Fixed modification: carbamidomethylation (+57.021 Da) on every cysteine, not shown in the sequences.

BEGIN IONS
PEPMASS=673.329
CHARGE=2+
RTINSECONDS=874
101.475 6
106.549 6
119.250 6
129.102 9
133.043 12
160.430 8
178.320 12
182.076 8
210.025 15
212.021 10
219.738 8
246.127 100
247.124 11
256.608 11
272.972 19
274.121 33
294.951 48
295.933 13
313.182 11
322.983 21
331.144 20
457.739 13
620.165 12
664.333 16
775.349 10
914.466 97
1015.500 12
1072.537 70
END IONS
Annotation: 914.466 (y(9)), 457.739 (y(9) 2+), 1015.500 (y(10)), 1072.537 (y(11)), 274.121 (b(2)), 331.144 (b(3)), 133.043 (a(1)), 246.127 (a(2)), 664.333 (precursor-H2O 2+)
ID: CIGTPTQSAGTPR
Reliability: high
Monoisotopic mass: 1344.6456 Da | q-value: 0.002 | Observed mass: 1344.643 Da | Stretches of unproven order: C1-I2, P5-R13

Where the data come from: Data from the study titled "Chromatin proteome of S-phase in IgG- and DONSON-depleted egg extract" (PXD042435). Taxonomy: Xenopus laevis. Experimental condition: material: egg extract replicating chromatin; fraction: band 10. The protease used was trypsin. Spectra were acquired on Orbitrap Fusion Lumos.